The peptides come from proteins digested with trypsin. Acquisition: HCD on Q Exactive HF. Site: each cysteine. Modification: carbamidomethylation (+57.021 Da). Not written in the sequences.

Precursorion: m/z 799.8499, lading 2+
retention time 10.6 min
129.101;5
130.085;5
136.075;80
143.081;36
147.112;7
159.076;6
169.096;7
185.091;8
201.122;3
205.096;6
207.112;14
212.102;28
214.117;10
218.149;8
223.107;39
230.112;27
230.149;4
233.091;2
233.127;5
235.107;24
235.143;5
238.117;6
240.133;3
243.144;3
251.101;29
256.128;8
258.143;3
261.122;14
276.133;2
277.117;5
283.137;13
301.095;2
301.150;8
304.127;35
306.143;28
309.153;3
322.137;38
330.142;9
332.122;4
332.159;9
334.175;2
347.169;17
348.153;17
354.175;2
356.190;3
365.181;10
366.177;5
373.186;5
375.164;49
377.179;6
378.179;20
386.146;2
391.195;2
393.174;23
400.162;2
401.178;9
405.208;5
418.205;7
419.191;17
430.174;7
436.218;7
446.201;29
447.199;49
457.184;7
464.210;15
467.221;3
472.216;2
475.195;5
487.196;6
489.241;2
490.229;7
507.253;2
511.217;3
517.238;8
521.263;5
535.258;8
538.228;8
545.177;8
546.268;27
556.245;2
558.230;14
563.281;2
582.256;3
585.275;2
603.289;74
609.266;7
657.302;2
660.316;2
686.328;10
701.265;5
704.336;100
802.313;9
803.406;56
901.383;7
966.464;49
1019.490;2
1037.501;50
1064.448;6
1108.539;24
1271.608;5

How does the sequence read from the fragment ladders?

Precursor at m/z 799.8499 and 2+, hence neutral mass 1597.685 Da.

y ladder (C-terminus first), start = water + proton (19.018):
y1 147.112: +128.094 = K
y2 218.149: +71.037 = A
y3 378.179: +160.030 = C(+57.02)
y4 545.177: +166.998 = S(+79.97)
y 701.265: +156.088 = a gap consistent with R, or G + V
y 802.313: +101.048 = T
y 901.383: +99.070 = V
y 1064.448: +163.065 = Y
Last y -> MH+ (whole peptide): 534.24 = an unresolved gap

Start at 1.007 (a proton) and follow the b series from the N-terminus:
b2 143.081: +142.074 = a gap consistent with A + A
b3 230.112: +87.031 = S
b4 393.174: +163.062 = Y
b5 464.210: +71.036 = A

The complement of y 1064.448 lies 71.04 from b 464.210: A

From these steps alone: [142.074]SYAAYVT[156.088]S[+79.9663]CAK.

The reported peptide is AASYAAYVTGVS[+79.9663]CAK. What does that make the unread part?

The gap of 142.074 is AA, calculated 142.074.
The gap of 156.088 is GV, calculated 156.090.
Calculated mass 1597.685 Da; observed 1597.685 Da.

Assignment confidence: 99%
Peak identities:
* 129.101 = y1-18
* 130.085 = y1-17
* 136.075 = Imm-Y
* 143.081 = b2
* 147.112 = y1
* 159.076 = internal AS
* 201.122 = y2-17
* 207.112 = internal YA-28
* 212.102 = b3-18
* 218.149 = y2
* 223.107 = internal SY-28
* 230.112 = b3
* 233.091 = internal SY-18
* 235.107 = internal YA
* 240.133 = internal VTG-18
* 251.101 = internal SY
* 258.143 = internal VTG
* 304.127 = internal ASY-18
* 306.143 = internal YAA
* 322.137 = internal ASY
* 334.175 = internal AYV
* 365.181 = a4
* 375.164 = b4-18
* 378.179 = y3
* 393.174 = b4
* 436.218 = a5
* 446.201 = b5-18
* 447.199 = y4-98
* 464.210 = b5
* 517.238 = b6-18
* 545.177 = y4
* 546.268 = y5-98
* 603.289 = y6-98
* 701.265 = y6
* 704.336 = y7-98
* 802.313 = y7
* 803.406 = y8-98
* 901.383 = y8
* 966.464 = y9-98
* 1037.501 = y10-98
* 1064.448 = y9
* 1108.539 = y11-98
* 1271.608 = y12-98